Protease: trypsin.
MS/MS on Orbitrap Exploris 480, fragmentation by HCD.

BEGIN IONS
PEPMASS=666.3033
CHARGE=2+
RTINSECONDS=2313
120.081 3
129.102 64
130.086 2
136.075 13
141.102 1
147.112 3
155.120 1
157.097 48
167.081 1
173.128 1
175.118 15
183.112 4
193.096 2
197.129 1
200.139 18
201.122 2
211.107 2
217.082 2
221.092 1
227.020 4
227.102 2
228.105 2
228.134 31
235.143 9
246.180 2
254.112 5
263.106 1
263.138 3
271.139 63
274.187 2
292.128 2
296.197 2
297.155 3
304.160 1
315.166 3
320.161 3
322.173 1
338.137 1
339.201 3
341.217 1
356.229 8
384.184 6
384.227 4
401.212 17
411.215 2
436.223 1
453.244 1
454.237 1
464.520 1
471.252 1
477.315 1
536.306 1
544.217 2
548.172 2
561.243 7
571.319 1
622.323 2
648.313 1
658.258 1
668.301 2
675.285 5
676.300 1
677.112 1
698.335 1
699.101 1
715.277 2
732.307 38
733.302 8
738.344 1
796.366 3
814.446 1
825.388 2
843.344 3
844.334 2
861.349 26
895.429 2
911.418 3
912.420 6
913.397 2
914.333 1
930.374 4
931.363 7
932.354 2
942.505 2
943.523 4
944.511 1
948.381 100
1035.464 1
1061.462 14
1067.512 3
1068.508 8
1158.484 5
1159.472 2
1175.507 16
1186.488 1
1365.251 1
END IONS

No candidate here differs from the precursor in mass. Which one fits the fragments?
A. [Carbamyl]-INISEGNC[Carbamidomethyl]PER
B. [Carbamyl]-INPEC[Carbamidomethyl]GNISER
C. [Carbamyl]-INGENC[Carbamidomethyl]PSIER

Answer: A, [Carbamyl]-INISEGNC[Carbamidomethyl]PER. In terms of matched b and y ions, the counts are 14 for A, 6 for B and 6 for C.

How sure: 85%
Annotated peaks: y1 +R at 175.118, y2 +E at 304.160, y3 +P at 401.212, y4 +C[Carbamidomethyl] at 561.243, y5 +N at 675.285, y6 +G at 732.307, y7 +E at 861.349, y8 +S at 948.381, y9 +I at 1061.462, y10 +N at 1175.507, b1 +[Carbamyl]-I at 157.097, b2 +N at 271.139, b3 +I at 384.227, b4 +S at 471.252, y3-NH3 at 384.184, y4-NH3 at 544.217, y5-NH3 at 658.258, y6-NH3 at 715.277, y7-H2O at 843.344, y8-H2O at 930.374, y8-NH3 at 931.363, y10-NH3 at 1158.484, b2-NH3 at 254.112, b4-H2O at 453.244, a1 at 129.102, a3 at 356.229, int(IS-CO) at 173.128, int(IS-H2O) at 183.112, int(NI-CO) at 200.139, int(IS) at 201.122, int(SE) at 217.082, int(PE) at 227.102, int(NI) at 228.134, int(NIS-H2O) at 297.155, int(NIS) at 315.166